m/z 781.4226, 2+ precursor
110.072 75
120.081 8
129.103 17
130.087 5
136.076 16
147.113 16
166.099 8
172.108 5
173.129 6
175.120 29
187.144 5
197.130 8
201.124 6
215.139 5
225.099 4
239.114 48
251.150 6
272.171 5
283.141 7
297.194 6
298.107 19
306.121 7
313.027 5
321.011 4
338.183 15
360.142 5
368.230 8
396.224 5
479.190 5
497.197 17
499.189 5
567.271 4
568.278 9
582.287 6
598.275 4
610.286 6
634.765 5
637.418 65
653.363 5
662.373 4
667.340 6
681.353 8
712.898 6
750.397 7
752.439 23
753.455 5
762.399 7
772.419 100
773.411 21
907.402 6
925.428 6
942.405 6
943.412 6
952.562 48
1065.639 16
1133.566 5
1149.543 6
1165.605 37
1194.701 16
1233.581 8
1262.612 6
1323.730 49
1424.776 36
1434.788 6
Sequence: HTEEITVDHLLVR, probability 99%
PTMs: none | Calculated mass: 1560.8260 Da | Matched intensity: 65% | Backbone bonds with an ion: 8 of 12 | Source protein: Protein-glutamine gamma-glutamyltransferase 5 (TGM5, O43548) | Location: 22-34 | Measured neutral mass: 1560.831 Da | Order taken from the database: T6-V7, H9-V12
Marked peaks: 110.072 [Imm-H] | 173.129 [int TV-CO] | 175.120 [y1] | 187.144 [int IT-CO] | 197.130 [int IT-H2O] | 201.124 [int TV] | 215.139 [int IT] | 239.114 [b2] | 251.150 [int HL] | 360.142 [int TEE] | 479.190 [b4-H2O] | 497.197 [b4] | 582.287 [a5] | 610.286 [b5] | 637.418 [y5] | 653.363 [y11-H2O++] | 662.373 [y11++] | 712.898 [y12++] | 752.439 [y6] | 772.419 [precursor-H2O++] | 907.402 [b8-H2O] | 925.428 [b8] | 952.562 [y8] | 1065.639 [y9] | 1194.701 [y10] | 1323.730 [y11] | 1424.776 [y12]

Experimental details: The analysed material came from Homo sapiens. Fragmentation method: HCD.